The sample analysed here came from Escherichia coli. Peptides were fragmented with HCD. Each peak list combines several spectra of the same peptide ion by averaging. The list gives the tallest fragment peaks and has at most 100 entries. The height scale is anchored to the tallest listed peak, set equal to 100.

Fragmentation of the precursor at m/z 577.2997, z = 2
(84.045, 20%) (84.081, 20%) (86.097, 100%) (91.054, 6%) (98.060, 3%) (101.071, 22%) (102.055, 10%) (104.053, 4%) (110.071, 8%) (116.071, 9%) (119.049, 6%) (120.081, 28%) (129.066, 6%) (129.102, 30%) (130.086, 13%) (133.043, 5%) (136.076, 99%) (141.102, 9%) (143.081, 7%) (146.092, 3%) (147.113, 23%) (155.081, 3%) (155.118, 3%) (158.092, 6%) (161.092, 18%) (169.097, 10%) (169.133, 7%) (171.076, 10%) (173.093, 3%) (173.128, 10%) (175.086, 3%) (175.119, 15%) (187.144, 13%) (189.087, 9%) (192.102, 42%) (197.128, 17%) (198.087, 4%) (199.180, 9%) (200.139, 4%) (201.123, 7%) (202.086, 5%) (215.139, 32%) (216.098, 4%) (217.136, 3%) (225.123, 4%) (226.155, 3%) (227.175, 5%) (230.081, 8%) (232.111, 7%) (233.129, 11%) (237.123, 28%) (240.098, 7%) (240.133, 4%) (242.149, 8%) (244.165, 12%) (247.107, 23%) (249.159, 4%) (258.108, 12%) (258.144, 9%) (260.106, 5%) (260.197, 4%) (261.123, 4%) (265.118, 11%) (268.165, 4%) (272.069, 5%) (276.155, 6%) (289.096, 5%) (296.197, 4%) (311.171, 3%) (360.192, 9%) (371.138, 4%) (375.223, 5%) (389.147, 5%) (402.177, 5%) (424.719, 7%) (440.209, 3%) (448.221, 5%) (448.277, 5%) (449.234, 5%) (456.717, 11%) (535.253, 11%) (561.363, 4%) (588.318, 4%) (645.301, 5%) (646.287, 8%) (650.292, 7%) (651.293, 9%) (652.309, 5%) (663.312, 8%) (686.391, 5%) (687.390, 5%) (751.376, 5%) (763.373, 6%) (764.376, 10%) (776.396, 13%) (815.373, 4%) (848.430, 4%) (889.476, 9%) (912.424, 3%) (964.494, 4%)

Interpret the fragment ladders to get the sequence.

Precursor at m/z 577.2997 and 2+, hence neutral mass 1152.585 Da.

Here is the y series, read from the C-terminus and starting from water plus a proton (19.018):
y1 147.113: +128.095 = K
y2 276.155: +129.042 = E
y3 375.223: +99.068 = V
y ion 535.253: +160.030 = perhaps C + G (order unknown)
y ion 663.312: +128.059 = Q
y ion 776.396: +113.084 = L/I
y ion 889.476: +113.080 = L/I
The last y ion falls 264.12 short of MH+, which corresponds to perhaps T + Y (order unknown)

What the steps support is {264.12}LLQ{160.030}VEK; they leave the rest open. L = Leu or Ile.

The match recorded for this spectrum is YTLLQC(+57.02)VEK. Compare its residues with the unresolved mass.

264.12 Da is YT, whose residues add up to 264.111.
160.030 Da is C(+57.02), whose residues add up to 160.031.
The whole peptide comes to 1152.585 Da, against 1152.585 measured.

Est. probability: 99%
Assigned peaks: 147.113 [y1], 276.155 [y2], 375.223 [y3], 535.253 [y4], 663.312 [y5], 776.396 [y6], 889.476 [y7], 265.118 [b2], 129.102 [y1-H2O], 130.086 [y1-NH3], 258.144 [y2-H2O], 645.301 [y5-H2O], 646.287 [y5-NH3], 247.107 [b2-H2O], 360.192 [b3-H2O], 237.123 [a2], 371.138 [int C(+57.02)VE-H2O], 389.147 [int C(+57.02)VE], 402.177 [int LQC(+57.02)], 84.045 [Imm-E-H2O], 84.081 [Imm-K-NH3], 86.097 [Imm-L/I], 101.071 [Imm-Q], 102.055 [Imm-E], 133.043 [Imm-C(cam)], 136.076 [Imm-Y]